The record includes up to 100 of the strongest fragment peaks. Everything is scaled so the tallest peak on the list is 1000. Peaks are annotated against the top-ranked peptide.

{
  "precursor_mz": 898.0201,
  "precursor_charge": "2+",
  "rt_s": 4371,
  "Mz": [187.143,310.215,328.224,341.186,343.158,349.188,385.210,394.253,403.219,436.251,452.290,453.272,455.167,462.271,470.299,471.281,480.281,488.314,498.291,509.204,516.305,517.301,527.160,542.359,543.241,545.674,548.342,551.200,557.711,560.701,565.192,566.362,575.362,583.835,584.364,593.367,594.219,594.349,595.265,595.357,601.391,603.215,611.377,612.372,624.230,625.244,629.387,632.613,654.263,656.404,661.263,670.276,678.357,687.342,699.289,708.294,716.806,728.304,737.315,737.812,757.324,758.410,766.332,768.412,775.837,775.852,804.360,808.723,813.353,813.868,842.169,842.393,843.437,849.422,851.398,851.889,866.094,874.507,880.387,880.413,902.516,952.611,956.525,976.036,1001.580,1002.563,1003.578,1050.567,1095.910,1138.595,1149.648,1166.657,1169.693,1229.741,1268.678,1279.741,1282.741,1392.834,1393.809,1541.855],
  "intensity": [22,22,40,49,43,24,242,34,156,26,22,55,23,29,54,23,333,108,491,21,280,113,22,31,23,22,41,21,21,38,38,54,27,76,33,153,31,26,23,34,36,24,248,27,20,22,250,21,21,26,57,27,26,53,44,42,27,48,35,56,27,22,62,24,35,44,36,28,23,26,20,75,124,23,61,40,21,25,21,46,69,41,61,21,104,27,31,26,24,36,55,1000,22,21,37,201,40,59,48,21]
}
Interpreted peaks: no assignments
Peptide candidates: no confident match

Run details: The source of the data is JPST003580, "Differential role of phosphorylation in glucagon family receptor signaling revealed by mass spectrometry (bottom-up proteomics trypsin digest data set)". Species: Homo sapiens. Experimental condition: strain: FreeStyle 293-F; material: cells; treatment: glucagon (1-29); dose: 1 µM; time: 10 min. The protease used was trypsin.